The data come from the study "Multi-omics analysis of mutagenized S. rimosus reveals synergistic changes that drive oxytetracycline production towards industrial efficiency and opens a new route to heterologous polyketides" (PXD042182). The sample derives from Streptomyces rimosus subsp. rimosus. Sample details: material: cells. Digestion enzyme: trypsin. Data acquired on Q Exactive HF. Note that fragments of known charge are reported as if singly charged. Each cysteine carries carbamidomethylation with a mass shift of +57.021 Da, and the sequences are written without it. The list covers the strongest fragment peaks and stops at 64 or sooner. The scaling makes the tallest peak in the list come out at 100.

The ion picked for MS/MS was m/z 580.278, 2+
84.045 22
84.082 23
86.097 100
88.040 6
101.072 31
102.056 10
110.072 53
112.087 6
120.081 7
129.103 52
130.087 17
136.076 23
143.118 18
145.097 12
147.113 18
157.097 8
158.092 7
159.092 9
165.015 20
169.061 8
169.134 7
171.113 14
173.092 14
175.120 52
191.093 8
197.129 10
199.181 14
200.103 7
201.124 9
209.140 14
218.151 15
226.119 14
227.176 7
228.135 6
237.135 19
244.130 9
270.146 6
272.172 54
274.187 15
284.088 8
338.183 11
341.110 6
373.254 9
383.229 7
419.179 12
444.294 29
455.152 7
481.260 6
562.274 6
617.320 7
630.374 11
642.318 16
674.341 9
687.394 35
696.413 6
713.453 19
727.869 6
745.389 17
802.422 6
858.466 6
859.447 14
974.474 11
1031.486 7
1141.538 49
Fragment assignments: 84.045 Q-NH3 immonium | 88.040 D immonium | 101.072 a1 | 112.087 R-NH3 immonium | 158.092 a2 | 159.092 W immonium | 169.061 b2-NH3 | 175.120 y1 | 274.187 y2 | 284.088 b3-NH3 | 341.110 b4-NH3 | 373.254 y3 | 444.294 y4 | 455.152 b5-H2O | 630.374 y5 | 687.394 y6 | 802.422 y7 | 859.447 y8 | 974.474 y9 | 1031.486 y10
Proposed sequence: QGDGDGWAVVR
Est. probability: 99%
Could also be: nothing close
PTMs: none | Elemental formula: C49H74N16O17 | Calculated mass: 1158.5418 Da | Protein match: Pyridoxine/pyridoxamine 5'-phosphate oxidase (pdxH1, A0ABY3Z0I4) | Protein's organism: Streptomyces rimosus | Precursor neutral mass: 1158.541 Da